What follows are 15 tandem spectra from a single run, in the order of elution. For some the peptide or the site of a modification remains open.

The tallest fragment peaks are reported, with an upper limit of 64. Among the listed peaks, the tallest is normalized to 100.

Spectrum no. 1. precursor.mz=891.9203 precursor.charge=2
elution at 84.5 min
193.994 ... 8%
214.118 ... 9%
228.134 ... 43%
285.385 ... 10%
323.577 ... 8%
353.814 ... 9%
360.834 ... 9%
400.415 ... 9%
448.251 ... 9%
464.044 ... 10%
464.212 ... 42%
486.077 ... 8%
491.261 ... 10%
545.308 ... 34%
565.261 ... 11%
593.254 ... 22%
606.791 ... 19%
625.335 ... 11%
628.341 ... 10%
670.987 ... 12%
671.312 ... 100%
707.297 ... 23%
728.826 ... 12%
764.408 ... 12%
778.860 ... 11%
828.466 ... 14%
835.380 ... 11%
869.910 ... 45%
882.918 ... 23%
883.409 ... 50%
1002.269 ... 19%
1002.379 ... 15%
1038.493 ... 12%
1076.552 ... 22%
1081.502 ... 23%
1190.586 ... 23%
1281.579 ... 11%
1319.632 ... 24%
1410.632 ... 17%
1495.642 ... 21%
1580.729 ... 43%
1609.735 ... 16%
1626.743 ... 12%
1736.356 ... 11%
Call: LNVDENPNTAGQYGIR plus a sodium ion in place of a proton (+21.982 Da), site not determined, good, 90%
Protein: Thioredoxin 2 (trx2, Q8KE49)
Interpreted peaks: 764.408: y(7) | 1076.552: y(10) | 1190.586: y(11) | 1319.632: y(12) | 728.826: y(13)^2 | 835.380: y(15)^2 | 228.134: b(2) | 464.212: b(4) | 593.254: b(5) | 707.297: b(6) | 1495.642: b(14) | 491.261: y(4)-NH3 | 565.261: a(5) | 882.918: parent-H2O^2 | 883.409: parent-NH3^2

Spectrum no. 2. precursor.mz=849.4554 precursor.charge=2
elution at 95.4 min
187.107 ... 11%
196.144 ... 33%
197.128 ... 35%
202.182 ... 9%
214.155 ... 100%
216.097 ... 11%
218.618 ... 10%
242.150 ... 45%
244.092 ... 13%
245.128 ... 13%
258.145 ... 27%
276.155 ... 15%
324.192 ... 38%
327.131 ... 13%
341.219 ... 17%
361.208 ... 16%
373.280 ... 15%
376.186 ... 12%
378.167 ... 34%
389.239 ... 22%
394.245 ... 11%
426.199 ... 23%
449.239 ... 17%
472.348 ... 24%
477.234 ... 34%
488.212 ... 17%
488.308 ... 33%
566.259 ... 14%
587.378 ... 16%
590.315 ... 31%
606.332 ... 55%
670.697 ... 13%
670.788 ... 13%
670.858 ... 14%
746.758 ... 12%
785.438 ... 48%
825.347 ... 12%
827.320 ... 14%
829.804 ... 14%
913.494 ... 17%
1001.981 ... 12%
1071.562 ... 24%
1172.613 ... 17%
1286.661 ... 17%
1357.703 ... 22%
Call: QIVANTGTTD(-18.01)GAVVLEK, tentative, 40%; or QIVANTGTT(-18.01)DGAVVLEK, tentative, 40%
The fragments leave the site open.
Protein: Chaperonin GroEL (groEL, Q8KF02)
Interpreted peaks for the first candidate: 276.155: y(2) | 389.239: y(3) | 488.308: y(4) | 587.378: y(5) | 913.494: y(9) | 1071.562: y(11) | 1172.613: y(12) | 1286.661: y(13) | 1357.703: y(14) | 785.438: y(16)^2 | 242.150: b(2) | 341.219: b(3) | 258.145: y(2)-H2O | 324.192: b(3)-NH3 | 394.245: b(4)-H2O | 214.155: a(2) | 216.097: internal-NT | 327.131: internal-TD(-18.01)GA

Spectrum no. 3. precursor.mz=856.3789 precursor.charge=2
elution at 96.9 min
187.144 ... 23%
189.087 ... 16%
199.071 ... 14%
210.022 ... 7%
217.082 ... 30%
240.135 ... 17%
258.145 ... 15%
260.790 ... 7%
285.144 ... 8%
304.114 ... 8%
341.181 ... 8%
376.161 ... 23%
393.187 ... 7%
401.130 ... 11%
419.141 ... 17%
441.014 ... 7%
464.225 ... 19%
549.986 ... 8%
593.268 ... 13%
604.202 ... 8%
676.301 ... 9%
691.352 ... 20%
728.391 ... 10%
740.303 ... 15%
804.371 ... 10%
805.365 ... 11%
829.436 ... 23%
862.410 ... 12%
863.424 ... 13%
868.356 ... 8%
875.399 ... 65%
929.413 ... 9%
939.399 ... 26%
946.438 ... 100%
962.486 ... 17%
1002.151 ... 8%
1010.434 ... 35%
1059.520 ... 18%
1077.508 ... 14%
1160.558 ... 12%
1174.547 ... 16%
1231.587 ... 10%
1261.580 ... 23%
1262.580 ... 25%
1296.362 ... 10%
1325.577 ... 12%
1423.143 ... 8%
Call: GLSESDIAAQM(+15.99)EAW(+31.99)R, good, 90%
Theoretical neutral mass: 1710.7519 Da | Error: -5.1 ppm | Cleavages seen: 9 of 14 | Protein: Small ribosomal subunit protein bS16 (rpsP, Q8KD88) | Residues the ladder does not order: G1-S3, S5-I7, W14-R15
Interpreted peaks: 393.187: y(2) | 464.225: y(3) | 593.268: y(4) | 740.303: y(5) | 868.356: y(6) | 939.399: y(7) | 1010.434: y(8) | 1325.577: y(11) | 258.145: b(3) | 376.161: y(2)-NH3 | 676.301: y(5)-CH4SO | 875.399: y(7)-CH4SO | 946.438: y(8)-CH4SO | 1059.520: y(9)-CH4SO | 1174.547: y(10)-CH4SO | 1261.580: y(11)-CH4SO | 240.135: b(3)-H2O | 304.114: internal-SES | 419.141: internal-SESD | 1262.580: y(11)-CH4SO isotope

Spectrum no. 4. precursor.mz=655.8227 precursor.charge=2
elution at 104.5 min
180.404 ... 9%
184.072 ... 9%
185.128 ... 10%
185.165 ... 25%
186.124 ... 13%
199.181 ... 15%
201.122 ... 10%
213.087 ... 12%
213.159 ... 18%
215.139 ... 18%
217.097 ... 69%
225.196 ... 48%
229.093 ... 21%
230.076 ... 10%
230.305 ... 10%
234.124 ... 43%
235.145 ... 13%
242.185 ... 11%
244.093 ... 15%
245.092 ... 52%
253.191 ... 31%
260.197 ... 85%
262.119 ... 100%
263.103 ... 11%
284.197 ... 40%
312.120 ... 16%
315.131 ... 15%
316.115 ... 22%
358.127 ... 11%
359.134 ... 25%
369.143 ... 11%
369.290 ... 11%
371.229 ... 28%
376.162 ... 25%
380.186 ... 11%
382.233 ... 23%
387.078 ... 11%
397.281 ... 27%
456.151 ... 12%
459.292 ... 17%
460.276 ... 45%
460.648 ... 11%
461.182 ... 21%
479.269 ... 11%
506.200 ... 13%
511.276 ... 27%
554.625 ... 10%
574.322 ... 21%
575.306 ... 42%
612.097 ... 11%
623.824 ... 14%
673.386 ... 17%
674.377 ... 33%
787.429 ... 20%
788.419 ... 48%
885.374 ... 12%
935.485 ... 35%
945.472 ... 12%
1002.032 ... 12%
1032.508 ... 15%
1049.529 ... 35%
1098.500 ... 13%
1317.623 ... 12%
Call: FNNFNVDAQ(+0.98)LK, tentative, 60%; or FNNFN(+0.98)VDAQLK, speculative, 35%
The fragments leave the site open.
Protein: Bacteriochlorophyll a protein (fmoA, Q46393)
Interpreted peaks for the first candidate: 260.197: y(2) | 460.276: y(4) | 575.306: y(5) | 674.377: y(6) | 788.419: y(7) | 935.485: y(8) | 1049.529: y(9) | 262.119: b(2) | 376.162: b(3) | 242.185: y(2)-H2O | 371.229: y(3)-H2O | 1032.508: y(9)-NH3 | 245.092: b(2)-NH3 | 359.134: b(3)-NH3 | 506.200: b(4)-NH3 | 234.124: a(2) | 229.093: internal-NN | 316.115: internal-DAQ(+0.98)

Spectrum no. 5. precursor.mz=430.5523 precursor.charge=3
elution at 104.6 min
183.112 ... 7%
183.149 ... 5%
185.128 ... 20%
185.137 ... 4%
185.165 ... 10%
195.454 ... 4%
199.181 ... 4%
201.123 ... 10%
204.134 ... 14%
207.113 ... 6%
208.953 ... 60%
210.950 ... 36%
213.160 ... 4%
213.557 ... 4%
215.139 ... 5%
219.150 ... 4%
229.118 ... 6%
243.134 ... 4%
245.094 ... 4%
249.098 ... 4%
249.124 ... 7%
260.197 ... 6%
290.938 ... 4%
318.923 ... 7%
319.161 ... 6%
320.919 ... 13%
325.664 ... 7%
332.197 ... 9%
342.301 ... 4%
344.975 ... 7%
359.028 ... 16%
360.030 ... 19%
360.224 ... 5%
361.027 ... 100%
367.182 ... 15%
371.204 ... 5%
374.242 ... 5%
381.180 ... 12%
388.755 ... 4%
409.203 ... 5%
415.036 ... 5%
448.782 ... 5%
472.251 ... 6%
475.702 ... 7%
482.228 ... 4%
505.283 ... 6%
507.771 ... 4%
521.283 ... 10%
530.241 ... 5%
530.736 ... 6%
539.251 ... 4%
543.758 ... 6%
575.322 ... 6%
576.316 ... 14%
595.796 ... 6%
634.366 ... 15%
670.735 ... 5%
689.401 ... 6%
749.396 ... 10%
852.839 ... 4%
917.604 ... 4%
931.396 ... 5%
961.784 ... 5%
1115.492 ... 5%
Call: VINPLGEPIDGK plus a calcium ion in place of two protons (+37.947 Da), site not determined, tentative, 40%
Interpreted peaks: 204.134: y(2) | 319.161: y(3) | 482.228: y(9)^2 | 539.251: y(10)^2 | 595.796: y(11)^2 | 213.160: b(2) | 530.241: y(10)-H2O^2 | 530.736: y(10)-NH3^2 | 185.165: a(2)

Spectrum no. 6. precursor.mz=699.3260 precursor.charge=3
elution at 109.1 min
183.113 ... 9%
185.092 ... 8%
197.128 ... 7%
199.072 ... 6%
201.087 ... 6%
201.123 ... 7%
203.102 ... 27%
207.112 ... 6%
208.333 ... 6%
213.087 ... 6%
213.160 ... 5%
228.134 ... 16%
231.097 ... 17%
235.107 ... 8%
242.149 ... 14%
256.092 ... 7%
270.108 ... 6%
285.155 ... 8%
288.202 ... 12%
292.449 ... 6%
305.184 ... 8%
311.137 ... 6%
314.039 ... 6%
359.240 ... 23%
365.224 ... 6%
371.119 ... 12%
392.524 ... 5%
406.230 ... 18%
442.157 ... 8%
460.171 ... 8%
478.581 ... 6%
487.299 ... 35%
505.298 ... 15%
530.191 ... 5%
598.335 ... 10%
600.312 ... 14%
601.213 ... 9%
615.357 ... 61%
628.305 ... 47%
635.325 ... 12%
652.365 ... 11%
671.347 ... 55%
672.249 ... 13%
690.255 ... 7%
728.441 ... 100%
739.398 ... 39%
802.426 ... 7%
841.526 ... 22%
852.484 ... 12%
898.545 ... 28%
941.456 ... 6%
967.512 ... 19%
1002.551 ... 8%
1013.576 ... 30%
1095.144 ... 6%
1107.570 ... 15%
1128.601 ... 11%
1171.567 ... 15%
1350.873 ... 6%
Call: TEDGSEAYNDN(+0.98)GILQQAIR isolated at M+1, good, 90%
Theoretical neutral mass: 2093.9502 Da | Cleavages seen: 11 of 18 | Protein: Delta-aminolevulinic acid dehydratase (hemB, Q8KCJ0) | Residues the ladder does not order: T1-E2, D3-A7, Y8-N9, I18-R19
Interpreted peaks: 288.202: y(2) | 359.240: y(3) | 487.299: y(4) | 615.357: y(5) | 728.441: y(6) | 841.526: y(7) | 898.545: y(8) | 1013.576: y(9) | 1128.601: y(10) | 231.097: b(2) | 690.255: b(7) | 598.335: y(5)-NH3 | 213.087: b(2)-H2O | 601.213: b(6)-H2O | 672.249: b(7)-H2O | 203.102: a(2) | 201.087: internal-EA | 207.112: internal-AY-CO | 235.107: internal-AY | 242.149: internal-LQ

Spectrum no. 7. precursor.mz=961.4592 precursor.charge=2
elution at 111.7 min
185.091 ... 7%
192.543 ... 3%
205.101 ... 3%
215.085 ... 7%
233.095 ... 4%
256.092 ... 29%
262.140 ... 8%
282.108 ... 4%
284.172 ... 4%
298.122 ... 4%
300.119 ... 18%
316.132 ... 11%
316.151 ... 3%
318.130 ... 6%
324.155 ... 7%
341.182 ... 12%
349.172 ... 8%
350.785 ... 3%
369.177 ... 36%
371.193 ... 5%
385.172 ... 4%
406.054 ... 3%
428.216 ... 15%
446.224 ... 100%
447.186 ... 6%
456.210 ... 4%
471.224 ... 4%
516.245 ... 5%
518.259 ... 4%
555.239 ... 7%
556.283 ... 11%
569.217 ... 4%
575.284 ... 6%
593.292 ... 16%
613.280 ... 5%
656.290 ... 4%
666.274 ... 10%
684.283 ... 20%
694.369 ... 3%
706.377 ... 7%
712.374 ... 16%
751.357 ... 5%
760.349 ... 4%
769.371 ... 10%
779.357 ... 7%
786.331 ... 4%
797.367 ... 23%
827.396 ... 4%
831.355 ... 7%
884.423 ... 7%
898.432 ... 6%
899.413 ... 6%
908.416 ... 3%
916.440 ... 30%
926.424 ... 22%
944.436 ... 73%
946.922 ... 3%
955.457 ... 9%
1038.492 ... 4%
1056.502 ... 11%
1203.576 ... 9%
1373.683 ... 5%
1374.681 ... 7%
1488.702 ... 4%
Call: MTTVDGLFTAGDGVGASGHK isolated at M+1, firm, 99%
Theoretical neutral mass: 1919.9047 Da | Cleavages seen: 11 of 19 | Protein: Adenylylsulfate reductase, alpha subunit (apsA, Q8KE27) | Residues the ladder does not order: M1-T2, T3-V4, G6-L7, G13-V14, G15-G18, H19-K20
Interpreted peaks: 284.172: y(2) | 556.283: y(6) | 712.374: y(8) | 827.396: y(9) | 884.423: y(10) | 955.457: y(11) | 1056.502: y(12) | 1203.576: y(13) | 1373.683: y(15) | 1488.702: y(16) | 233.095: b(2) | 694.369: y(8)-H2O | 1038.492: y(12)-H2O | 593.292: y(13)-H2O^2 | 215.085: b(2)-H2O | 316.132: b(3)-H2O | 205.101: a(2) | 1374.681: y(15) isotope

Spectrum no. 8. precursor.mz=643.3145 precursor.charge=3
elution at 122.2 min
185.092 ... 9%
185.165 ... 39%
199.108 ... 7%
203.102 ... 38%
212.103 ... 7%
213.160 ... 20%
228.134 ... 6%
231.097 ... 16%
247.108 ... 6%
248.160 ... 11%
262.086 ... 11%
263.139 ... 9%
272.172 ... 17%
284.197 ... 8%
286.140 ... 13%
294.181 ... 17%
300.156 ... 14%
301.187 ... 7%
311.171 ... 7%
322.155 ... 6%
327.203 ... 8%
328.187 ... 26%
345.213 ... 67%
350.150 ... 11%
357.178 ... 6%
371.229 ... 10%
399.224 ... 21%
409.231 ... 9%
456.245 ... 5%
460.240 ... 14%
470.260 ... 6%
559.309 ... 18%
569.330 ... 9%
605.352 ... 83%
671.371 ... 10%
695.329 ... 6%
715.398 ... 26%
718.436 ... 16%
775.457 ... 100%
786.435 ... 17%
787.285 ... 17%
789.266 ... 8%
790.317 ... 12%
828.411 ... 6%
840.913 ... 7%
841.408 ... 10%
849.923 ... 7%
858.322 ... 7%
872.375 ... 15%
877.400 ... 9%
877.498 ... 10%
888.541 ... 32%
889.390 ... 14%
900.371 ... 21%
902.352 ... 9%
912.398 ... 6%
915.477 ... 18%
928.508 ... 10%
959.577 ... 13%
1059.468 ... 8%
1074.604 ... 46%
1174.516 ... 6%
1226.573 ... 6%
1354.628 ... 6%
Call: TEQYENLIEAGVVDPTK with a sodium ion in place of a proton (+21.982 Da) (unlocalised), good, 90%
Protein: Chaperonin GroEL (groEL, Q8KF02)
Interpreted peaks: 248.160: y(2) | 345.213: y(3) | 460.240: y(4) | 559.309: y(5) | 715.398: y(7) | 786.435: y(8) | 915.477: y(9) | 231.097: b(2) | 787.285: b(6) | 900.371: b(7) | 327.203: y(3)-H2O | 328.187: y(3)-NH3 | 840.913: y(15)-NH3^2 | 203.102: a(2) | 872.375: a(7) | 228.134: internal-AGV | 357.178: internal-EAGV | 470.260: internal-NLIE | 841.408: y(15)-NH3^2 isotope

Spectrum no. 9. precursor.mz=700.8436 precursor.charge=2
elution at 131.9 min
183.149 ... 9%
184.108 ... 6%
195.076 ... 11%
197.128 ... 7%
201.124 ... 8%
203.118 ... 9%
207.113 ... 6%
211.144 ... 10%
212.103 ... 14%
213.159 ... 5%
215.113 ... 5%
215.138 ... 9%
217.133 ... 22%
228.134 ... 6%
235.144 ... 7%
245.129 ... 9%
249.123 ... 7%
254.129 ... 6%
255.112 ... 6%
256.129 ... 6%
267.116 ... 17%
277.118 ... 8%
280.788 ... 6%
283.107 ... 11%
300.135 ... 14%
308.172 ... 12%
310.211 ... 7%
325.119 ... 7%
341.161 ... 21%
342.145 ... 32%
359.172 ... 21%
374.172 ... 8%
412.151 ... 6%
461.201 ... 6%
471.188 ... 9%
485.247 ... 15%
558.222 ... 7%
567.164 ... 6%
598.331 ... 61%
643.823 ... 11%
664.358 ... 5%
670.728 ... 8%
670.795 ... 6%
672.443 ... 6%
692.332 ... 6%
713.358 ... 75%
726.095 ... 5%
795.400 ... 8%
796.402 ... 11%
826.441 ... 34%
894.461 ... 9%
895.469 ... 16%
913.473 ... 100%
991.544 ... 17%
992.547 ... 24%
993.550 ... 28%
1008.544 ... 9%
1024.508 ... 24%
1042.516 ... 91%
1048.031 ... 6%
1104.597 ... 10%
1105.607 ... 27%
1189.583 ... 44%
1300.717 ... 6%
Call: NPFESIDID(-18.01)GVGR, good, 85%
Theoretical neutral mass: 1399.6732 Da | Error: -0.4 ppm | Cleavages seen: 8 of 12 | Protein: Pyruvate, phosphate dikinase (ppd, Q8KBV0) | Residues the ladder does not order: D9-R13
Interpreted peaks: 485.247: y(5) | 598.331: y(6) | 713.358: y(7) | 826.441: y(8) | 913.473: y(9) | 1042.516: y(10) | 1189.583: y(11) | 643.823: y(12)^2 | 212.103: b(2) | 359.172: b(3) | 215.113: y(2)-NH3 | 895.469: y(9)-H2O | 1024.508: y(10)-H2O | 195.076: b(2)-NH3 | 341.161: b(3)-H2O | 342.145: b(3)-NH3 | 471.188: b(4)-NH3 | 558.222: b(5)-NH3 | 184.108: a(2) | 692.332: parent-NH3^2 | 201.124: internal-SI | 217.133: internal-PF-CO | 245.129: internal-PF | 249.123: internal-FE-CO | 277.118: internal-FE | 374.172: internal-PFE | 461.201: internal-PFES

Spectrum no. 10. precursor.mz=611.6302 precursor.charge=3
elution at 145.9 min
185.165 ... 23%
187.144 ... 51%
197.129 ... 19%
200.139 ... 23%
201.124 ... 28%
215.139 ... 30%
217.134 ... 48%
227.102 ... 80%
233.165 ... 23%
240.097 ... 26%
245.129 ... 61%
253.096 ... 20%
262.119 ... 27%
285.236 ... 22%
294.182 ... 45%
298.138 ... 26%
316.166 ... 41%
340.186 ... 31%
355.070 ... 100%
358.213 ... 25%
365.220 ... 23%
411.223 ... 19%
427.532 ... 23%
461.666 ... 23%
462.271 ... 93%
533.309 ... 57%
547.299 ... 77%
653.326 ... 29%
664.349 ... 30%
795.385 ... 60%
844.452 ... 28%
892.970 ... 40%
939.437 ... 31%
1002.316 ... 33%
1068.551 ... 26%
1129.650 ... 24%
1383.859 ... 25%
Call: LTPFISSM(+15.99)GSMMAPAFK isolated at M+1, firm, 98%
Theoretical neutral mass: 1830.8718 Da | Cleavages seen: 8 of 16 | Protein: Heat shock protein, Hsp20 family (CT1970, Q8KB28) | Residues the ladder does not order: L1-T2, P3-M8, G9-S10, F16-K17
Interpreted peaks: 294.182: y(2) | 365.220: y(3) | 462.271: y(4) | 533.309: y(5) | 664.349: y(6) | 795.385: y(7) | 939.437: y(9) | 215.139: b(2) | 197.129: b(2)-H2O | 187.144: a(2) | 316.166: internal-PAF | 358.213: internal-PFI

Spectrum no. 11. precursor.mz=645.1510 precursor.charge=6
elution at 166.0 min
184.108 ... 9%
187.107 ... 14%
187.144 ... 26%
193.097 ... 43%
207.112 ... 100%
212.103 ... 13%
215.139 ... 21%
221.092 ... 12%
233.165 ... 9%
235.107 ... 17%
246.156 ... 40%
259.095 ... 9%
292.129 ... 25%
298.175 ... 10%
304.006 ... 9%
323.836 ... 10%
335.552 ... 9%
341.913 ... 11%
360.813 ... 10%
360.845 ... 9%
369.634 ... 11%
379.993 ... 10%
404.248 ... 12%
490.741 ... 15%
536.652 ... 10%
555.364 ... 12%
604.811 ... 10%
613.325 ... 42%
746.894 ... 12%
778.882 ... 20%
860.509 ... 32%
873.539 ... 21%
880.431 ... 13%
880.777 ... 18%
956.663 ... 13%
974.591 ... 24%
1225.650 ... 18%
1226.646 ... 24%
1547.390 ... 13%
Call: SFGYSVIENMVGHGIGSELHEEPAVPNYGRPHTGVK isolated at M+1, tentative, 45%; or SFGYSVIEN(+0.98)MVGHGIGSELHEEPAVPNYGRPHTGVK, speculative, 15%
The extra dalton could be deamidation or an isotope peak.
Interpreted peaks for the first candidate: 404.248: y(4) | 1225.650: y(11) | 613.325: y(11)^2 | 746.894: y(14)^2 | 235.107: b(2) | 292.129: b(3) | 604.811: y(11)-NH3^2 | 207.112: a(2) | 1226.646: y(11) isotope

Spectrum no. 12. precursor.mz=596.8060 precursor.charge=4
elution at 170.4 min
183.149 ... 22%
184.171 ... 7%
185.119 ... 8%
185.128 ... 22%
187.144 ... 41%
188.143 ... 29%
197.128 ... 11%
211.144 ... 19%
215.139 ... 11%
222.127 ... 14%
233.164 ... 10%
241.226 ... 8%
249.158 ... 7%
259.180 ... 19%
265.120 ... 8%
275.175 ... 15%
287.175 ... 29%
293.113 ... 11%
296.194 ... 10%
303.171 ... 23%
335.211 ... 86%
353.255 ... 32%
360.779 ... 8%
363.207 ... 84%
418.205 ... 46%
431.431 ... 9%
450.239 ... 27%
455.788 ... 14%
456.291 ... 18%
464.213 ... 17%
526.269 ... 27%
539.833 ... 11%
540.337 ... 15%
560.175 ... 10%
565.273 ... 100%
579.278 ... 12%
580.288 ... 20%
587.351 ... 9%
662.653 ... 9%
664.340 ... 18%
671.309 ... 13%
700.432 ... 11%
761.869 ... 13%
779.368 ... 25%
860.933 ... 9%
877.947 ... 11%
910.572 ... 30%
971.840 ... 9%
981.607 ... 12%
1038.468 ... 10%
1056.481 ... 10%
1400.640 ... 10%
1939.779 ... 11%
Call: ALTLYGKDPLKM(+15.99)FE(-18.01)DVFNER, speculative, 25%
Interpreted peaks: 418.205: y(3) | 565.273: y(4) | 664.340: y(5) | 779.368: y(6) | 761.869: y(12)^2 | 662.653: y(16)^3 | 185.128: b(2) | 860.933: b(15)^2 | 464.213: internal-YGKD

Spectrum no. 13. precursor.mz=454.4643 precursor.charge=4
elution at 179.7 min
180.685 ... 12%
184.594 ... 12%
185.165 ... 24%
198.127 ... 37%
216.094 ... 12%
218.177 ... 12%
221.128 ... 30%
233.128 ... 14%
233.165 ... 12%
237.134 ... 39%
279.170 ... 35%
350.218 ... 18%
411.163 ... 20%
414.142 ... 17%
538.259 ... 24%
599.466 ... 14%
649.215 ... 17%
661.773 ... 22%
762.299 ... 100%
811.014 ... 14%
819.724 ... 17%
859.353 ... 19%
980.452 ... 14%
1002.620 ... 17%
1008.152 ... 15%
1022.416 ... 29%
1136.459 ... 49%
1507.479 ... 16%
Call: IVHSGEDPYNWLTFI with an aluminium ion in place of three protons (+23.958 Da); the site is not settled, good, 90%
Protein: Branched-chain-amino-acid aminotransferase (ilvE, Q8KC21)
Interpreted peaks: 279.170: y(2) | 350.218: b(3) | 762.299: b(7) | 859.353: b(8) | 1022.416: b(9) | 1136.459: b(10) | 661.773: b(11)^2 | 185.165: a(2) | 237.134: internal-VH

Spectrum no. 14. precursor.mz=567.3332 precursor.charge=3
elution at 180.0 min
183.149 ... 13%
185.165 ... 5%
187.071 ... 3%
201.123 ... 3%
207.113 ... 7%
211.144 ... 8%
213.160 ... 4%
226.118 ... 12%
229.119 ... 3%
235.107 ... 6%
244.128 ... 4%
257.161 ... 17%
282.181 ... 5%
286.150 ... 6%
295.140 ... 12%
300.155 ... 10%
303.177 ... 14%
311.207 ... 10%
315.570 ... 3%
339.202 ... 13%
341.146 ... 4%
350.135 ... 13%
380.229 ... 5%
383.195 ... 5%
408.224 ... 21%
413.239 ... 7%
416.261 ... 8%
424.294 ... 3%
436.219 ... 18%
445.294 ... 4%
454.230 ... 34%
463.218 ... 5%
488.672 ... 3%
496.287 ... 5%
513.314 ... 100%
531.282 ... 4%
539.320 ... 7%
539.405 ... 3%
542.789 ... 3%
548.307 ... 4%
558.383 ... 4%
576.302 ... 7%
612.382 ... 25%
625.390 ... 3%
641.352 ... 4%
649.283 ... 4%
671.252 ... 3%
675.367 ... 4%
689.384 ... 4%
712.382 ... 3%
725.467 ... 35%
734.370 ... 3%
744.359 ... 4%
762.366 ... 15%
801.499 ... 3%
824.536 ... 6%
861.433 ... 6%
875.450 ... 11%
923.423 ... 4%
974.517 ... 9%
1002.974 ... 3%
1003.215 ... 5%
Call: YADLIGELVIVPIAGR isolated at M+1, firm, 99%
Theoretical neutral mass: 1697.9716 Da | Cleavages seen: 11 of 15 | Protein: Valine--tRNA ligase (valS, Q8KC74) | Residues the ladder does not order: Y1-A2, G6-E7, A14-R16
Interpreted peaks: 303.177: y(3) | 416.261: y(4) | 513.314: y(5) | 257.161: y(5)^2 | 612.382: y(6) | 725.467: y(7) | 824.536: y(8) | 235.107: b(2) | 350.135: b(3) | 463.218: b(4) | 576.302: b(5) | 762.366: b(7) | 875.450: b(8) | 974.517: b(9) | 286.150: y(3)-NH3 | 496.287: y(5)-NH3 | 744.359: b(7)-H2O | 207.113: a(2) | 548.307: a(5) | 734.370: a(7) | 183.149: internal-PI-CO | 185.165: internal-LV-CO | 187.071: internal-AD | 201.123: internal-DL-CO | 211.144: internal-PI | 213.160: internal-LV | 229.119: internal-DL | 282.181: internal-PIA | 300.155: internal-ADL | 339.202: internal-PIAG | 413.239: internal-ADLI

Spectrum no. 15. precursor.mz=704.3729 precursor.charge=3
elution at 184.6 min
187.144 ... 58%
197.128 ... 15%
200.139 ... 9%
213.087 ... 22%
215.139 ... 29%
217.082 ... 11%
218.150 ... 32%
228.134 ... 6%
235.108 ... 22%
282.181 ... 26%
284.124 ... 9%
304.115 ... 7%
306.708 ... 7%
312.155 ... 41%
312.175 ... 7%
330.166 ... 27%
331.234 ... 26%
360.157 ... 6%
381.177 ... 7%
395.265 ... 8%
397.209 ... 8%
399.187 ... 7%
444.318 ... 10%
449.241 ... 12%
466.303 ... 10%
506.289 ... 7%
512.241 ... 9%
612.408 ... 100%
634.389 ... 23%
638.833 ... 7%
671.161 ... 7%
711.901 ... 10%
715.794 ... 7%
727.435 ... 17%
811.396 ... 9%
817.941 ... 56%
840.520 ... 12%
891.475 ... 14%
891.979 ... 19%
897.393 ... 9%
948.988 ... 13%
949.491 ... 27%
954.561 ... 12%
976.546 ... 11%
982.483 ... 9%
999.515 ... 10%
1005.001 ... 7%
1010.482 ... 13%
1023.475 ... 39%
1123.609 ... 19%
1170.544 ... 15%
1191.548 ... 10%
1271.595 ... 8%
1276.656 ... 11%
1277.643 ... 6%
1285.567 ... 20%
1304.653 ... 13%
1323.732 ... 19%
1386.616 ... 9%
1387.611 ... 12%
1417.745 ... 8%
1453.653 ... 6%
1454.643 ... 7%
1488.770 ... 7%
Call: no confident match

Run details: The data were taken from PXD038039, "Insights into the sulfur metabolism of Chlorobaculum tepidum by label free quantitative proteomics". This sample is of Chlorobaculum tepidum TLS origin. Sample details: material: whole cell lysate; time: 40 hours post incubation. The sample was digested using trypsin. For these spectra the fragmentation method was HCD.